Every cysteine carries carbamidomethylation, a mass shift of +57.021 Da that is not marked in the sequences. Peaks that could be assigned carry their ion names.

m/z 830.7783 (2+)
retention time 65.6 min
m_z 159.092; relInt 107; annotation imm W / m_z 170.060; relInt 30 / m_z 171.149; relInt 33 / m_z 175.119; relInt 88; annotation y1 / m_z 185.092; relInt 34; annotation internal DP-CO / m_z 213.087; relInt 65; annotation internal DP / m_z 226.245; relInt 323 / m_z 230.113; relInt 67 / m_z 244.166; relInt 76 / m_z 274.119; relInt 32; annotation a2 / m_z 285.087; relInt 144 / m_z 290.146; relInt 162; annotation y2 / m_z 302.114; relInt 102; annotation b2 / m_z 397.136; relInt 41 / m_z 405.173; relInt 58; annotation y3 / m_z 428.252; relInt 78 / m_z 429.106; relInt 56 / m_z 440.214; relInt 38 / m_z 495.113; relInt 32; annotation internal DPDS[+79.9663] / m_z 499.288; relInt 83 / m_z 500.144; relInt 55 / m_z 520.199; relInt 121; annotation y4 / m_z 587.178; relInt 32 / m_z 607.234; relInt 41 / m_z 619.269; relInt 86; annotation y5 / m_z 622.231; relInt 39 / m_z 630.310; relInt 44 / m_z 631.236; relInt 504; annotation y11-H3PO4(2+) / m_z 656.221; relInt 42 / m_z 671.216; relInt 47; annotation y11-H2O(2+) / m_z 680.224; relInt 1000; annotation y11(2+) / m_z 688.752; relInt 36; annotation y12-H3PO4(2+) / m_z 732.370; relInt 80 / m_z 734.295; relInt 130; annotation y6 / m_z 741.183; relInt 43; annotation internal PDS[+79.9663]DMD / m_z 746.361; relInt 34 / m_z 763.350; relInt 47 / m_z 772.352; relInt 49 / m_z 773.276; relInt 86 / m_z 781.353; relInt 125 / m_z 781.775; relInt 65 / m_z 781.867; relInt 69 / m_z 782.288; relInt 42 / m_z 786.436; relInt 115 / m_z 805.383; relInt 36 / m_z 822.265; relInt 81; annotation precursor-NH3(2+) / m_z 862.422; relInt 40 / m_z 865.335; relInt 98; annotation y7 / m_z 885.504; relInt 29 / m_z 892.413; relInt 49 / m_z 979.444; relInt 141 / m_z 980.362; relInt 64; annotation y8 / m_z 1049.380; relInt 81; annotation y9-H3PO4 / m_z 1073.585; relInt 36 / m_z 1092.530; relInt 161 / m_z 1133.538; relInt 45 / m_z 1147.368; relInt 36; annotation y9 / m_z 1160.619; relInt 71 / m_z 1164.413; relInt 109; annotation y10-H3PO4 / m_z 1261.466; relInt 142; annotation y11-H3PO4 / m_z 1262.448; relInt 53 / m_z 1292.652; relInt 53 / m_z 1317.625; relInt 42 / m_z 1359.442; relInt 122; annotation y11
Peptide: WDPDS[+79.9663]DMDVDDDR
Assignment confidence: 0.99
Chemical formula: C63H90N17O32PS | Theoretical neutral mass: 1659.5396 Da | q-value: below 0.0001 | Observed mass: 1659.542 Da | Residues whose order the peaks leave open: W1-D2, P3-D4

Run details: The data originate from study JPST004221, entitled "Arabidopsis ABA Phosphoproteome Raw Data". The analysed material came from Arabidopsis thaliana. Protein digestion was performed with trypsin. Mass spectrometer Q Exactive, fragmentation HCD.